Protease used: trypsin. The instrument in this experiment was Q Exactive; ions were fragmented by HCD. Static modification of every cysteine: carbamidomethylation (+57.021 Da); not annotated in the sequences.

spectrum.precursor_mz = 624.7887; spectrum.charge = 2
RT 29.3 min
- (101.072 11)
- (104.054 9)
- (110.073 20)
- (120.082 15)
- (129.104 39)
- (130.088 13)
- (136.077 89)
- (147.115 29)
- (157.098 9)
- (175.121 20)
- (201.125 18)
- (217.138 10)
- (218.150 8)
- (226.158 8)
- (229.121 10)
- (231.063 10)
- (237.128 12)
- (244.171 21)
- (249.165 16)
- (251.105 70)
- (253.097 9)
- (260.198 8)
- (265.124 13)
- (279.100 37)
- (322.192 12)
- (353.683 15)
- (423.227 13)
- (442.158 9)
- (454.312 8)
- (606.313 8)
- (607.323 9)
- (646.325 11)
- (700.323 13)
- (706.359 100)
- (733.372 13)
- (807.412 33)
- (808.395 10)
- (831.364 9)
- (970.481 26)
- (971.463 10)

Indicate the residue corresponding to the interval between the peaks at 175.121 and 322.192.
The peaks are 147.071 apart, matching phenylalanine (F) with residue mass 147.068.

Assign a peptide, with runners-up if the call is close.
DYYTPTGEFR (99%)

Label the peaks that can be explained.
120.082 → imm F
136.077 → imm Y
175.121 → y1
237.128 → internal YT-CO
251.105 → a2
265.124 → internal YT
279.100 → b2
322.192 → y2
353.683 → y6^2+
706.359 → y6
807.412 → y7
970.481 → y8

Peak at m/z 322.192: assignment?
m/z 322.192: y2, the last 2 residues (FR), charge 1+.

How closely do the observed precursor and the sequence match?
The deviation from the calculated m/z of 624.7802 is +13.6 ppm.